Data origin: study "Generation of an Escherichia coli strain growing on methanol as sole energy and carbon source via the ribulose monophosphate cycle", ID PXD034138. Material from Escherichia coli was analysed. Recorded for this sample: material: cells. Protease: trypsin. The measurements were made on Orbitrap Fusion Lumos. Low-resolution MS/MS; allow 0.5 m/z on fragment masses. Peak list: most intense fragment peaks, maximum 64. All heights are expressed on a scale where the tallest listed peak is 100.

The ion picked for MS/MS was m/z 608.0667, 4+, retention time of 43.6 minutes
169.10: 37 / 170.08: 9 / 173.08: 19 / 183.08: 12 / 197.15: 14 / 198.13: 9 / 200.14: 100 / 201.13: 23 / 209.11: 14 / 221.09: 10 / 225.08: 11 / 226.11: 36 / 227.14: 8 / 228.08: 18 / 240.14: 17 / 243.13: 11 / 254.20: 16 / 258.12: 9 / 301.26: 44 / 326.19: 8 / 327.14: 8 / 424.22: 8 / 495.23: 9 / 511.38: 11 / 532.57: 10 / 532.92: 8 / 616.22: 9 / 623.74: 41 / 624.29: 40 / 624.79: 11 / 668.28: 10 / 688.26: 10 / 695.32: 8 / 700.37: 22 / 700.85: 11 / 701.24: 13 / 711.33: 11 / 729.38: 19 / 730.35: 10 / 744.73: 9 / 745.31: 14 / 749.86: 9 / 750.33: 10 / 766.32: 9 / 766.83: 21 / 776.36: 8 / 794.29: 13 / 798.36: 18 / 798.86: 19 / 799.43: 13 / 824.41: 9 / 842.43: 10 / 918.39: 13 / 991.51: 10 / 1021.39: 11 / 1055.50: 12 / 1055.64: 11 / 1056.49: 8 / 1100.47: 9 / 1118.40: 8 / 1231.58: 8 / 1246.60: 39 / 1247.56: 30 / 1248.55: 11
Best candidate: AEEKGTLIVNKPQSLRDC[Carbamidomethyl]NEK
Match confidence: 99%
Alternatives: none close
Modifications: carbamidomethylation on C18
Molecular formula: C101H173N31O36S
Theoretical neutral mass: 2428.2380 Da
Mass error: -0.1 ppm
Matched intensity: 29%
Protein: Glutathione synthetase (gshB, P58578)
Protein positions: 105-125
Order not fixed by the main ion series: A1-E3, K4-T6, P12-Q13, S14-K21
What each peak is: 173.08 (a2), 183.08 (b2-H2O), 258.12 (b5++ or y2-H2O), 511.38 (y8++), 616.22 (b6), 623.74 (y10++), 688.26 (y11++), 700.85 (y18+++), 711.33 (b7-H2O), 729.38 (b7), 730.35 (b7 13C), 745.31 (y12++), 794.29 (y13++), 824.41 (b8-H2O), 842.43 (b8), 1021.39 (y8), 1055.50 (b10), 1246.60 (y10), 1247.56 (y10 13C)